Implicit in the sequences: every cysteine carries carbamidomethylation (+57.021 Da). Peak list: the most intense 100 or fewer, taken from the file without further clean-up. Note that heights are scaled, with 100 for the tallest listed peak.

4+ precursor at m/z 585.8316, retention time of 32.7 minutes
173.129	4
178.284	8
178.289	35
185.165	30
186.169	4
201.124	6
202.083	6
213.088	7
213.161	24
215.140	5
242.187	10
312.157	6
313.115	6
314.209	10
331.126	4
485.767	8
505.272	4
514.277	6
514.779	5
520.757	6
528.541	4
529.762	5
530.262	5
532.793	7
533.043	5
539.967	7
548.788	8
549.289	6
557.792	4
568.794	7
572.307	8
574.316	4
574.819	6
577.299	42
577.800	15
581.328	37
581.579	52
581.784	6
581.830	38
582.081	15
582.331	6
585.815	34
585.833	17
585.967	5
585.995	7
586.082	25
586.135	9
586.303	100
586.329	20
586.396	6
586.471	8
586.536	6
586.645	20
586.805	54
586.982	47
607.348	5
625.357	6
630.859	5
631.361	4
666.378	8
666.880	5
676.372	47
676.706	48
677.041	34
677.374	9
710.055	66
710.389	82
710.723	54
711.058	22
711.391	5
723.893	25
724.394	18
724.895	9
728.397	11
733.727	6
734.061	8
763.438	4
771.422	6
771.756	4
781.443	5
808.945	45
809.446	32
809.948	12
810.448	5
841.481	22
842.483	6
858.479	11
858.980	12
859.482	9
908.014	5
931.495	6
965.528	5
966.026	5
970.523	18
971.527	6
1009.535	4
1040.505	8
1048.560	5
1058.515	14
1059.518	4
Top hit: VLTPDVVGIDALVHDHQTVLAK - very strong
Modifications: none | Chemical formula: C105H174N28O32 | Calculated monoisotopic mass: 2339.2849 Da | Mass error: +5.3 ppm | Intensity explained: 59% | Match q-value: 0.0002 | Measured neutral mass: 2339.297 Da | Order not fixed by the main ion series: V1-L2, H14-K22
Matched peaks: [(185.165, "a2"), (186.169, "a2 iso1"), (201.124, "y2-NH3"), (213.088, "int(PD)"), (213.161, "b2"), (215.140, "int(LT)"), (312.157, "int(PDV)"), (314.209, "b3"), (532.793, "y20++++"), (533.043, "y20++++ iso1"), (574.316, "y10++"), (574.819, "y10++ iso1"), (581.328, "precursor-H2O++++"), (581.579, "precursor-NH3++++"), (581.830, "precursor-NH3++++ iso1"), (582.081, "precursor-NH3++++ iso2"), (582.331, "precursor-NH3++++ iso3"), (585.833, "precursor++++"), (586.082, "precursor++++ iso1"), (586.329, "precursor++++ iso2"), (607.348, "b6-H2O"), (625.357, "b6"), (630.859, "y11++"), (631.361, "y11++ iso1"), (666.378, "y12++"), (666.880, "y12++ iso1"), (676.372, "y19+++"), (676.706, "y19+++ iso1"), (677.041, "y19+++ iso2"), (677.374, "y19+++ iso3"), (710.055, "y20+++"), (710.389, "y20+++ iso1"), (710.723, "y20+++ iso2"), (711.058, "y20+++ iso3"), (723.893, "y13++"), (724.394, "y13++ iso1"), (724.895, "y13++ iso2"), (763.438, "b8-H2O"), (771.422, "y14-H2O++"), (781.443, "b8"), (808.945, "y15++"), (809.446, "y15++ iso1"), (809.948, "y15++ iso2"), (810.448, "y15++ iso3"), (858.479, "y16++"), (858.980, "y16++ iso1"), (859.482, "y16++ iso2"), (908.014, "y17++"), (965.528, "y18++"), (966.026, "y18++ iso1"), (1048.560, "y9")]

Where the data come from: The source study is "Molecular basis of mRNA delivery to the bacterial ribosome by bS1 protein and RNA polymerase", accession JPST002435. Sample: Escherichia coli. The proteins were cleaved with trypsin. Acquired on Orbitrap Fusion Lumos with HCD.